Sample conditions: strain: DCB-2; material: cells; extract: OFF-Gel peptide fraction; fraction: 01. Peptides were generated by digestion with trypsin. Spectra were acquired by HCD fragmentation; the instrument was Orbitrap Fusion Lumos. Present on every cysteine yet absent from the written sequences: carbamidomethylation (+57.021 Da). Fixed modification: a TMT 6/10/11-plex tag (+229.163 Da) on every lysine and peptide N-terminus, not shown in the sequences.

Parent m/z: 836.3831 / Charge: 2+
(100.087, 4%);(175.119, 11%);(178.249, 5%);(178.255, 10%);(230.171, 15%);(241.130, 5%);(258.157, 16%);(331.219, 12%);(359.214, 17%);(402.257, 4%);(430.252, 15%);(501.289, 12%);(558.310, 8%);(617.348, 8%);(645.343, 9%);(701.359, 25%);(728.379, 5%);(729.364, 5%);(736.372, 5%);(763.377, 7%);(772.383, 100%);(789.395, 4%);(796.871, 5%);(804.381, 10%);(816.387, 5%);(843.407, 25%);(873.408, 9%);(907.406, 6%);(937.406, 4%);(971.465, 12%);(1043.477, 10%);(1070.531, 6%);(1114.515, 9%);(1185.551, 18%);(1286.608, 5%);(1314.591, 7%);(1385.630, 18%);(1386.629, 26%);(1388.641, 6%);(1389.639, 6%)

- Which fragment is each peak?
  y1: 175.119
cleaved tag: 230.171
y2-CH4SO: 258.157
a1: 331.219
b1: 359.214
a2: 402.257
b2: 430.252
b3: 501.289
b4: 558.310
a5: 617.348
b5: 645.343
y6-CH4SO: 701.359
b6-CH4SO: 728.379
parent-CH4SO++: 804.381
y7-CH4SO: 816.387
b7-CH4SO: 843.407
b7: 907.406
b8-CH4SO: 971.465
b9-CH4SO: 1070.531
b11-CH4SO: 1286.608

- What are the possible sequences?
  EAAGSM[Oxidation]DQVSEM[Oxidation]R (99%)

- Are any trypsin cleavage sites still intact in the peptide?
  None present.

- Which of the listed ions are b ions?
  b1, b2, b3, b4, b5 and b7.